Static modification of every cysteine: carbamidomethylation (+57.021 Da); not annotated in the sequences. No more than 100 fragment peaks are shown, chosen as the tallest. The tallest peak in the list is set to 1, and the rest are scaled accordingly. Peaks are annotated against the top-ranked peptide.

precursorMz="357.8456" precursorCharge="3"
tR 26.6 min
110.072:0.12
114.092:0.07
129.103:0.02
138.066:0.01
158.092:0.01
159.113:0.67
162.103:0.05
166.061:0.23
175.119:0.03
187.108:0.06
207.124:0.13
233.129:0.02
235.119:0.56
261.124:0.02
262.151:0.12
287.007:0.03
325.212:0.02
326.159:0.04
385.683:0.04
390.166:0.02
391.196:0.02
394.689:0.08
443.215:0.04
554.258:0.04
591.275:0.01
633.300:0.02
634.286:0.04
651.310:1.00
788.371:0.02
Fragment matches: 110.07: immonium H; 158.09: y1-NH3; 159.11: a2; 175.12: y1; 187.11: b2; 207.12: int PH-CO; 233.13: int PY-CO; 235.12: int PH; 261.12: int PY; 262.15: y2; 326.16: y5²⁺; 385.68: y6-H2O²⁺; 390.17: int PYE; 391.20: y3; 394.69: y6²⁺; 443.22: y7²⁺; 554.26: y4; 633.30: y5-H2O; 634.29: y5-NH3; 651.31: y5; 788.37: y6
Peptide: SVPHPYESR
Reliability: very strong
Alternatives: none close
PTMs: none
Chemical formula: C47H70N14O15
Theoretical neutral mass: 1070.5145 Da
Matched intensity: 88%
Bonds covered: 7 of 8
Species: Homo sapiens
Precursor neutral mass: 1070.515 Da

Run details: Source species: Homo sapiens. Digested with trypsin. Fragmentation used: HCD.